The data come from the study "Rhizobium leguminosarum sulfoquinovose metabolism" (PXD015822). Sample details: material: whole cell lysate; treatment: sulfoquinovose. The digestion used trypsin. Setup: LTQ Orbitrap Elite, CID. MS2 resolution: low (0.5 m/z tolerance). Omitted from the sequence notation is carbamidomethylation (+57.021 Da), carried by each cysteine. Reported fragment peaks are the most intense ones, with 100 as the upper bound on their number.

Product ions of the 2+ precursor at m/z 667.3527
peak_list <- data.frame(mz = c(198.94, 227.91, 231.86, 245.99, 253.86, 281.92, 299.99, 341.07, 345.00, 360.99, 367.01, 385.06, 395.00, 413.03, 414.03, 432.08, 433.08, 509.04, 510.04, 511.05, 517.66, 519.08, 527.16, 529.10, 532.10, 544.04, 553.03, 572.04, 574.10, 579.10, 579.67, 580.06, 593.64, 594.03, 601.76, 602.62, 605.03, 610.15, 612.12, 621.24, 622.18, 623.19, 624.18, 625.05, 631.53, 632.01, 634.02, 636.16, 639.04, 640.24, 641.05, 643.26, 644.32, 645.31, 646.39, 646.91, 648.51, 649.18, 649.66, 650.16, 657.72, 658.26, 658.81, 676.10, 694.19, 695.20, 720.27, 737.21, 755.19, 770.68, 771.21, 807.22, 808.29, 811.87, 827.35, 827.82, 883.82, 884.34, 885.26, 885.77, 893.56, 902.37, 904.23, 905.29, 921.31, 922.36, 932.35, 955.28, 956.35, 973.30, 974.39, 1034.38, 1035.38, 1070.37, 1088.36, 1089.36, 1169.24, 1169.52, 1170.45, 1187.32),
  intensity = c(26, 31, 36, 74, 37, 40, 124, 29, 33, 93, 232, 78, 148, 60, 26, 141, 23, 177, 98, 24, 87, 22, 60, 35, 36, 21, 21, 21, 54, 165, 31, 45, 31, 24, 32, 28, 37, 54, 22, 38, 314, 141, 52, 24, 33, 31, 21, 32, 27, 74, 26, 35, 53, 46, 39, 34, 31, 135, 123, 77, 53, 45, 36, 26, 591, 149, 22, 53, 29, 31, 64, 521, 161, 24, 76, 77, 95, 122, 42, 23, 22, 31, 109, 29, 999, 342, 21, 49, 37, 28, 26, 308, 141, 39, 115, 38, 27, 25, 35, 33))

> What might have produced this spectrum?
EGLINLDFADVK 99%

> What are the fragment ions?
- y2, 245.99
- y3, 360.99
- y4, 432.08
- y5, 579.10
- y6, 694.19
- y7, 807.22
- y8, 921.31
- y9, 1034.38
- y9^2, 517.66
- b3, 299.99
- b4, 413.03
- b5, 527.16
- b6, 640.24
- b7, 755.19
- b8, 902.37
- b9, 973.30
- b10, 1088.36
- y8-NH3, 904.23
- b3-H2O, 281.92
- b4-H2O, 395.00
- b5-H2O, 509.04
- b6-H2O, 622.18
- b7-H2O, 737.21
- b8-H2O, 884.34
- b9-H2O, 955.28
- b10-H2O, 1070.37
- b11-H2O, 1169.52
- b11-NH3, 1170.45
- a4, 385.06
- y4 iso1, 433.08
- b6 iso1, 641.05
- y6 iso1, 695.20
- y7 iso1, 808.29
- y8-NH3 iso1, 905.29
- y8 iso1, 922.36
- y9 iso1, 1035.38
- b10 iso1, 1089.36